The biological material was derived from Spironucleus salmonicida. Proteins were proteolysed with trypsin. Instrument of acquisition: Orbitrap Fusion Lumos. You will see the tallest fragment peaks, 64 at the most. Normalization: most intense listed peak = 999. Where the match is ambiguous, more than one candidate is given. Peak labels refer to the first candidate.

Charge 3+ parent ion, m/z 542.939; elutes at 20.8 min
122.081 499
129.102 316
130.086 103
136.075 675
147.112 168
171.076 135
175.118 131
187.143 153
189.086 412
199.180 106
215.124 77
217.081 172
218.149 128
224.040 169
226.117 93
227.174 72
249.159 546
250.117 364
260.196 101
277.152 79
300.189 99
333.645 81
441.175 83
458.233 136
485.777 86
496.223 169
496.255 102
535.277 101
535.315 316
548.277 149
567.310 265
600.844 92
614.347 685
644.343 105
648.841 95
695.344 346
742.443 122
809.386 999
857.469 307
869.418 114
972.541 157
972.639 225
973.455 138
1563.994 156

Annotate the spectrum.
147.112 -> y1 +K, 260.196 -> y2 +L, 614.347 -> y5 +PQE, 742.443 -> y6 +K, 857.469 -> y7 +D, 485.777 -> y8²⁺ +I, 567.310 -> y9²⁺ +Y, 648.841 -> y10²⁺ +Y, 217.081 -> b2 +SE, 129.102 -> y1-H2O, 130.086 -> y1-NH3, 189.086 -> a2, 441.175 -> internal NYY, 136.075 -> Y immonium

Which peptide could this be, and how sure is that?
{"SENYYIDKPQELK": "99%"}

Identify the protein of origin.
MORN repeat-containing protein (SS50377_15451, V6LV71), residues 235 to 247.

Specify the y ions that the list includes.
y1, y2, y5, y6, y7, y8, y9 and y10.